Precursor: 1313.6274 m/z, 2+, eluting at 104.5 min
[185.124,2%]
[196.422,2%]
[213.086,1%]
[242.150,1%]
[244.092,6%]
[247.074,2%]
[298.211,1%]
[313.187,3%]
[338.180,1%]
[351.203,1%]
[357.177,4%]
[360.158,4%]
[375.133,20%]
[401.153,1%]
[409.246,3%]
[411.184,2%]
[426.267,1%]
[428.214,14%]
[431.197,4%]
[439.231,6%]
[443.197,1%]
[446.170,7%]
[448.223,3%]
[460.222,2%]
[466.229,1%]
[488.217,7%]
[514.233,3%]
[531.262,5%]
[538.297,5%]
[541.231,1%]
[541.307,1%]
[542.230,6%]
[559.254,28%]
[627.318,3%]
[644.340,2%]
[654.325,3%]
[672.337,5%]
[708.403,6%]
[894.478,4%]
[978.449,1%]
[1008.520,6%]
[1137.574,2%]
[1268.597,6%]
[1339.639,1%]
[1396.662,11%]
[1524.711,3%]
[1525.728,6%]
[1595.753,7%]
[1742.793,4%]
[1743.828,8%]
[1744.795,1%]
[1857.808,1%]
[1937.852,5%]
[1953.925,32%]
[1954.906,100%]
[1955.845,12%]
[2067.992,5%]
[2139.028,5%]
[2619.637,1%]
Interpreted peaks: 338.180 y(2), 439.231 y(3), 538.297 y(4), 708.403 y(6), 894.478 y(7), 1008.520 y(8), 1137.574 y(9), 1268.597 y(10), 1339.639 y(11), 1396.662 y(12), 1524.711 y(13), 1595.753 y(14), 1954.906 y(17), 2067.992 y(18), 2139.028 y(19), 247.074 b(2), 375.133 b(3), 488.217 b(4), 559.254 b(5), 672.337 b(6), 542.230 b(5)-NH3, 654.325 b(6)-H2O, 460.222 a(4), 531.262 a(5), 644.340 a(6), 213.086 int(PD), 242.150 int(QI), 244.092 int(DQ), 298.211 int(IAI), 313.187 int(QIA), 357.177 int(DQI), 360.158 int(PDF), 426.267 int(QIAI), 428.214 int(DQIA), 446.170 int(AMEN)
Shortlist:
1. MDQIAIPDFAQGAMENWGLVTYR (confidence 0.99)
PTMs: none | Calculated monoisotopic mass: 2625.2356 Da | Error: +1.8 ppm | Matched intensity: 74% | Backbone bonds with an ion: 17 of 22 | Protein's organism: Sordaria macrospora

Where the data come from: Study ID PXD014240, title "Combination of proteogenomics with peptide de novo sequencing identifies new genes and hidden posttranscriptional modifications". Organism: Sordaria macrospora. Digestion: trypsin.